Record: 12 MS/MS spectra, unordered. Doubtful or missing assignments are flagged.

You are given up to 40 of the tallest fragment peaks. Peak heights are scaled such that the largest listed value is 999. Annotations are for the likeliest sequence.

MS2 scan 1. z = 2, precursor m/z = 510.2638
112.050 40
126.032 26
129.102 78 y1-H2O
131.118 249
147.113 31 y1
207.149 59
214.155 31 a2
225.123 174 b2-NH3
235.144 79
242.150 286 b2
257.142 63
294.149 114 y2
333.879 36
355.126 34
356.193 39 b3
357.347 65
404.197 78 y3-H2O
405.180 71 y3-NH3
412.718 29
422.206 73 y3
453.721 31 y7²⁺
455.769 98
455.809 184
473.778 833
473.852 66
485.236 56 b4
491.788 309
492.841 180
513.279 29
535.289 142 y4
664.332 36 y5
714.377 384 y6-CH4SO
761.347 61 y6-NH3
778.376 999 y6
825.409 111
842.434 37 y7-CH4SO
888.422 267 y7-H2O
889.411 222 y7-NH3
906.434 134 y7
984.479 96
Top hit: IQNELQM[+15.9949]K
Probability correct: 99%
Other candidates: none
Calculated mass: 1018.5117 Da

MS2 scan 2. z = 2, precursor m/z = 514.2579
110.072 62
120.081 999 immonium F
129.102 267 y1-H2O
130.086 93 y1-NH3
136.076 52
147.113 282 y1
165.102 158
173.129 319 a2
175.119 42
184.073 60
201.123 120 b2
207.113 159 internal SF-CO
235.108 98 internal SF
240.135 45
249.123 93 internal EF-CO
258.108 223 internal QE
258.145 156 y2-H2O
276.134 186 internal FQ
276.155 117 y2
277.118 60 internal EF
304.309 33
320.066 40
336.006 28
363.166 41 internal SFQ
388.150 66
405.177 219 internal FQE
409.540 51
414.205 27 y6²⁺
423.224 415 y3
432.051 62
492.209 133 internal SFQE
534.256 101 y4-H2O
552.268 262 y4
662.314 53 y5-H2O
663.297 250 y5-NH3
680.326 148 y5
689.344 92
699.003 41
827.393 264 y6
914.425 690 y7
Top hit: ISFQEFEK
Probability correct: 99%
Other candidates: none
Calculated mass: 1026.5022 Da | From protein: EF-hand domain-containing protein (A0A913XLD1)

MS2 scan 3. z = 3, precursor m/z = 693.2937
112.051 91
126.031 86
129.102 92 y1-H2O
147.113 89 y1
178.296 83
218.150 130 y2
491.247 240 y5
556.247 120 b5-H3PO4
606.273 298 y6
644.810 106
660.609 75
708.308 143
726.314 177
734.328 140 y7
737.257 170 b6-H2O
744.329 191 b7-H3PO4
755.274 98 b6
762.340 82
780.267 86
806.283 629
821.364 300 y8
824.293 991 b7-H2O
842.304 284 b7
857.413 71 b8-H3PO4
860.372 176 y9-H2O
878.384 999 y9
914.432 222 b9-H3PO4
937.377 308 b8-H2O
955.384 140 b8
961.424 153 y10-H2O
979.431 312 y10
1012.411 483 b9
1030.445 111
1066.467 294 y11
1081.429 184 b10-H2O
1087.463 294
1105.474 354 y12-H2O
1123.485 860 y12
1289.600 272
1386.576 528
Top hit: RS[+79.9663]DSQTSIGSTGSQDGSEAK
Probability correct: 80%
Other candidates: RSDS[+79.9663]QTSIGSTGSQDGSEAK 15%
From protein: Dystonin-like (A0A913WYD5)

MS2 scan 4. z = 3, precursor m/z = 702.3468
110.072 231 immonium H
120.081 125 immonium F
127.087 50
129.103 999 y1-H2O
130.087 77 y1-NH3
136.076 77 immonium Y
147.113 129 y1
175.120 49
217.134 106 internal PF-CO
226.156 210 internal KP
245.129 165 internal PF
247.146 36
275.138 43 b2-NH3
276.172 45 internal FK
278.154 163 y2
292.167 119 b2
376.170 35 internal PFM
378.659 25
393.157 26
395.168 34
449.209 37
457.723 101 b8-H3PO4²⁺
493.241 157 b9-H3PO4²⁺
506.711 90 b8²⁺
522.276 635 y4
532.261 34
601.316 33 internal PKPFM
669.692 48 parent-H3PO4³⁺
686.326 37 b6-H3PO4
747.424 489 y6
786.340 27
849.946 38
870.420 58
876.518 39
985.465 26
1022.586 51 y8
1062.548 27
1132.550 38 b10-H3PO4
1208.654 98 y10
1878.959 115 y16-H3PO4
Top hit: KYS[+79.9663]TSHLDAFKPKPFMK
Probability correct: 40%
Other candidates: KYSTS[+79.9663]HLDAFKPKPFMK 40%; KYST[+79.9663]SHLDAFKPKPFMK 15%
From protein: Uncharacterized protein (A0A913XAP5)

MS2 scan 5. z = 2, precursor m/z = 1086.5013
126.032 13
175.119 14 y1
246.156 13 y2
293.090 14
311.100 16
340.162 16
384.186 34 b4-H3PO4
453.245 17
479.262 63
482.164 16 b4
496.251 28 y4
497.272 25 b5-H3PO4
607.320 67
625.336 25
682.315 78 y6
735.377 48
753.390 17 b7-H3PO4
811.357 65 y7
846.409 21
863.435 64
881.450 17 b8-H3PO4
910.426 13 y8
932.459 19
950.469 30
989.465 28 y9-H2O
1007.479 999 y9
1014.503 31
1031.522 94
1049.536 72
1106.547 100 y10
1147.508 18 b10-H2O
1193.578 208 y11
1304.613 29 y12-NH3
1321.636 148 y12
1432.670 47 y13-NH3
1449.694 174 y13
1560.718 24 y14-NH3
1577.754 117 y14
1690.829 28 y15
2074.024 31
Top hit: TS[+79.9663]VNLQQQSVPVEGESYAR
Probability correct: 75%
Other candidates: T[+79.9663]SVNLQQQSVPVEGESYAR 25%
From protein: Long-chain-fatty-acid--CoA ligase (A0A913XAR1)

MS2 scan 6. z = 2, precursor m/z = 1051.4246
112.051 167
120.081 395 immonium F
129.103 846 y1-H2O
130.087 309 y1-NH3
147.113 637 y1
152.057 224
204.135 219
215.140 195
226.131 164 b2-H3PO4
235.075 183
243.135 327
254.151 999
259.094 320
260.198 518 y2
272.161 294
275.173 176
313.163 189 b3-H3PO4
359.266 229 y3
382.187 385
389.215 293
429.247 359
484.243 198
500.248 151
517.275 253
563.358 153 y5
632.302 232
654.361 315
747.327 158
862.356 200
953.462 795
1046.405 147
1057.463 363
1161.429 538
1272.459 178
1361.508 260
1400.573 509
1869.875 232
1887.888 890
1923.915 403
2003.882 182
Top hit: RS[+79.9663]SS[+79.9663]SENAETSENGFVLK
Probability correct: 30%
Other candidates: RS[+79.9663]SSS[+79.9663]ENAETSENGFVLK 20%; RSS[+79.9663]SS[+79.9663]ENAETSENGFVLK 5%; RSS[+79.9663]S[+79.9663]SENAETSENGFVLK 5%

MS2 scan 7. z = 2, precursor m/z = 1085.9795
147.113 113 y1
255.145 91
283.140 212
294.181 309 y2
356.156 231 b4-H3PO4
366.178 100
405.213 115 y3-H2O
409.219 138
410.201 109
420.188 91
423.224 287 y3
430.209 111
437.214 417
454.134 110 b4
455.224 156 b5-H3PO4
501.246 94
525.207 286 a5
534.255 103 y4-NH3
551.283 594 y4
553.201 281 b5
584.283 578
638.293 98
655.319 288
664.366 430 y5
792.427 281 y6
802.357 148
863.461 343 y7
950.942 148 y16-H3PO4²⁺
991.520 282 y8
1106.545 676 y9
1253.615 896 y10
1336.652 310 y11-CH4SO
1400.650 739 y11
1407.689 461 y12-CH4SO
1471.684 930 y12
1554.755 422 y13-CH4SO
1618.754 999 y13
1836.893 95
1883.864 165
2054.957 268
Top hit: ATS[+79.9663]NVFAM[+15.9949]FDQAQIQEFK
Probability correct: 80%
Other candidates: AT[+79.9663]SNVFAM[+15.9949]FDQAQIQEFK 15%

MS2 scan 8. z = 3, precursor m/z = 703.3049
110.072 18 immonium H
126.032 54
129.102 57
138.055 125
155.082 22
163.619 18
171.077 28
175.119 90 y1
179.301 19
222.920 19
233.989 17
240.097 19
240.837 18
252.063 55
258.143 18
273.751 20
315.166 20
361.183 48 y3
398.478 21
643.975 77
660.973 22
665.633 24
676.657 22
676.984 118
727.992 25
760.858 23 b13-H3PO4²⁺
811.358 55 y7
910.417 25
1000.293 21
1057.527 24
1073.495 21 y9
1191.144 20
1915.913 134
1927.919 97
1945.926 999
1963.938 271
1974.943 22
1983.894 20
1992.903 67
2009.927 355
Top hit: RSSRPHS[+79.9663]M[+15.9949]YVSYAEGER
Probability correct: 40%
Other candidates: RS[+79.9663]SRPHSM[+15.9949]YVSYAEGER 25%; RSS[+79.9663]RPHSM[+15.9949]YVSYAEGER 25%
From protein: Uncharacterized protein (A0A913XQA7)

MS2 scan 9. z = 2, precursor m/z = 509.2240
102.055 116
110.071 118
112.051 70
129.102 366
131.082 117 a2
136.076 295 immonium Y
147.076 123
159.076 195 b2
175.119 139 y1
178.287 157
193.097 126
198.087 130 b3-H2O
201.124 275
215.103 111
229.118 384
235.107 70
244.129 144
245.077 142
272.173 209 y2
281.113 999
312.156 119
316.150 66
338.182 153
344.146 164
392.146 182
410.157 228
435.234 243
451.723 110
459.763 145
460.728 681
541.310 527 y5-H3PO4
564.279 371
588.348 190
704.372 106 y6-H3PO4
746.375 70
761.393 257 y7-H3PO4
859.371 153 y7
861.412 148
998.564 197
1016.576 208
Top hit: ASGYSS[+79.9663]LPR
Probability correct: 55%
Other candidates: ASGYS[+79.9663]SLPR 45%
From protein: non-specific serine/threonine protein kinase (A0A913YF68)

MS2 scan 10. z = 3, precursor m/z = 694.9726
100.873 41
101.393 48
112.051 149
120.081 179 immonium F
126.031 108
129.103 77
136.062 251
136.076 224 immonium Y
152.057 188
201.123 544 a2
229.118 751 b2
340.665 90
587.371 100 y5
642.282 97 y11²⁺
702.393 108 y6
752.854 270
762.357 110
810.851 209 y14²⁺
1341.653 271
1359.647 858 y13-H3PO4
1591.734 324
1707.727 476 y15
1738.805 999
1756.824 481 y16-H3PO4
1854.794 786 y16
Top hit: VEFSYSST[+79.9663]DDAVDKGQVR
Probability correct: 50%
Other candidates: VEFSYSS[+79.9663]TDDAVDKGQVR 25%; VEFSY[+79.9663]SSTDDAVDKGQVR 5%; VEFSYS[+79.9663]STDDAVDKGQVR 5%
From protein: Ig-like domain-containing protein (A0A913Y702)

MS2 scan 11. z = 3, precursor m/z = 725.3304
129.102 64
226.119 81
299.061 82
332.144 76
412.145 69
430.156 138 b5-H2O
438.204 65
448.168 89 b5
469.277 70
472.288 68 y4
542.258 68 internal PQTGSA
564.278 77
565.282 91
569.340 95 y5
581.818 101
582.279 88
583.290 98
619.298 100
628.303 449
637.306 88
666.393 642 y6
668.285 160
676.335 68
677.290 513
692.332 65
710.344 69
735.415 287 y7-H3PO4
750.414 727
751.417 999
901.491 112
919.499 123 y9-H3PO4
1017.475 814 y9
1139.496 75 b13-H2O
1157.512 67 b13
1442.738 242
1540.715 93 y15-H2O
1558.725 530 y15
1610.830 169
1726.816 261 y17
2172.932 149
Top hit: SDSSAPAPQTGSAPSS[+79.9663]PPPTVR
Probability correct: 90%
Other candidates: none
Calculated mass: 2172.9689 Da | From protein: PX domain-containing protein (A0A913XZK5)

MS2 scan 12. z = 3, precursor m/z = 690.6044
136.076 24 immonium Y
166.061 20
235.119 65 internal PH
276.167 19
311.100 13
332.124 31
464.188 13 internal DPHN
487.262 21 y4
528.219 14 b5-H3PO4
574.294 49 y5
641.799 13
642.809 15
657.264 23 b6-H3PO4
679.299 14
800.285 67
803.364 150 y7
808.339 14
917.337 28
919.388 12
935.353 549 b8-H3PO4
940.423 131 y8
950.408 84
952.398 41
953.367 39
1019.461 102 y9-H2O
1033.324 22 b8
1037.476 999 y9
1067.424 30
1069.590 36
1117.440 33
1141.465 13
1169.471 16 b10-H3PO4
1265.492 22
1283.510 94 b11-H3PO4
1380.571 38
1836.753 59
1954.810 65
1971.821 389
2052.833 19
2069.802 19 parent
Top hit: YS[+79.9663]TGHEYDPHNDSPTNR
Probability correct: 70%
Other candidates: YST[+79.9663]GHEYDPHNDSPTNR 30%
From protein: Tight junction protein ZO-1-like (A0A913X555)

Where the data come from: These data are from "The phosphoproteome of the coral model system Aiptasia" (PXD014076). The material is from Exaiptasia diaphana. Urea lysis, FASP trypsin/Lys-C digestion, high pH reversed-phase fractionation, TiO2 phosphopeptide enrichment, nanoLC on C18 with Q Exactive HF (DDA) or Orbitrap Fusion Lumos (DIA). Proteolysis: trypsin. Charge deconvolution was applied to those fragments whose charge was readable.